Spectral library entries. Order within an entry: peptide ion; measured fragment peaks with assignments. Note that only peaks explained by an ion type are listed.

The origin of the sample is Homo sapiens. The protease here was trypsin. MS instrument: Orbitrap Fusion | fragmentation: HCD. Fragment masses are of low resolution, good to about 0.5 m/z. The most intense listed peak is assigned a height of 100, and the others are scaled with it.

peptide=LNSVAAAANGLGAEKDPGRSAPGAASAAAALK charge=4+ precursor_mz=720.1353
129.1 (5) (y1-18)
147.2 (6) (y1)
211.1 (8) (b2-17)
228.1 (19) (b2)
297.2 (14) (b3-18)
315.2 (13) (b3)
331.3 (4) (y3)
396.2 (7) (b4-18)
698.6 (100) (y16^2)
727.7 (12) (y24^3)
751.4 (27) (y25^3)
775.1 (32) (y26^3)
798.7 (55) (y27^3)
822.5 (88) (y28^3)
855.6 (20) (y29^3)
884.5 (49) (y19^2)
927.5 (11) (y11)
928.6 (6) (y11 iso1)
948.8 (28) (y21^2)
1005.3 (7) (y22^2)
1033.8 (13) (y23^2)
1090.9 (11) (y24^2)
1126.3 (8) (y25^2)
1197.4 (7) (y27^2)
1232.9 (4) (y28^2)
1395.8 (5) (y16)
1396.8 (4) (y16 iso1)
Probability correct: 0.99

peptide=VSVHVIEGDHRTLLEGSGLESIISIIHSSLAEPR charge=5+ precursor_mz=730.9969
175.1 (13) (y1)
201.2 (18) (y3^2)
272.2 (38) (y2)
449.0 (25) (y8^2)
505.5 (29) (y9^2)
605.5 (51) (y11^2)
629.9 (27) (b18^3)
662.2 (88) (y12^2)
722.7 (35) (b13^2)
759.4 (43) (y7)
762.2 (52) (y14^2)
826.6 (48) (y15^2)
843.7 (26) (b15^2)
896.5 (47) (y8)
897.5 (28) (y8 iso1)
915.8 (16) (b17^2)
935.2 (40) (b18-18^2)
944.3 (100) (b18^2 or y26^3)
1000.8 (34) (b19^2)
1009.6 (24) (y9)
1010.6 (14) (y9 iso1)
1065.2 (18) (b20^2)
1099.8 (31) (b21-18^2)
1108.9 (16) (b21^2)
1122.7 (10) (y10)
1149.6 (11) (y32-18^3)
1209.8 (18) (y11)
Probability correct: 0.99

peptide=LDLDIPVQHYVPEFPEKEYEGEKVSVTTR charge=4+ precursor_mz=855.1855
201.2 (16) (a2)
229.1 (34) (b2)
342.3 (10) (b3)
439.3 (7) (b4-18)
457.2 (38) (b4)
542.3 (6) (a5)
563.4 (12) (y5)
570.3 (7) (b5)
662.4 (11) (y6)
663.5 (5) (y6 iso1)
709.3 (22) (y18^3)
876.8 (38) (y15^2 or b22^3)
976.6 (12) (y9)
1063.4 (100) (y18^2)
1102.6 (19) (y28^3)
1194.4 (23) (y20^2)
1268.7 (8) (y11)
1269.7 (6) (y11 iso1)
1293.7 (4) (b11)
1294.7 (4) (b11 iso1)
1397.8 (6) (y12)
1425.0 (7) (y24^2)
Probability correct: 0.99

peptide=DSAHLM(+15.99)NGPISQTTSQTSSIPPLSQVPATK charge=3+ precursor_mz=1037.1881
129.1 (10) (y1-18)
175.1 (10) (a2)
248.2 (8) (y2)
416.3 (49) (y4)
417.2 (10) (y4 iso1)
515.2 (10) (y5)
519.5 (100) (y10^2)
730.6 (14) (y7)
735.5 (16) (b14^2)
842.5 (14) (b8)
884.4 (15) (b17-18^2)
893.6 (22) (b17^2)
940.6 (17) (y9)
1052.6 (44) (b10)
1053.5 (21) (b10 iso1)
1139.5 (9) (b11)
1150.7 (8) (y11)
1237.7 (16) (y12)
1249.6 (7) (b12-18)
1267.6 (13) (b12)
1324.8 (10) (y13)
1325.8 (9) (y13 iso1)
1368.6 (12) (b13)
1369.5 (8) (b13 iso1)
1425.7 (7) (y14)
1426.8 (7) (y14 iso1)
1451.7 (7) (b14-18)
1469.7 (7) (b14)
Probability correct: 0.99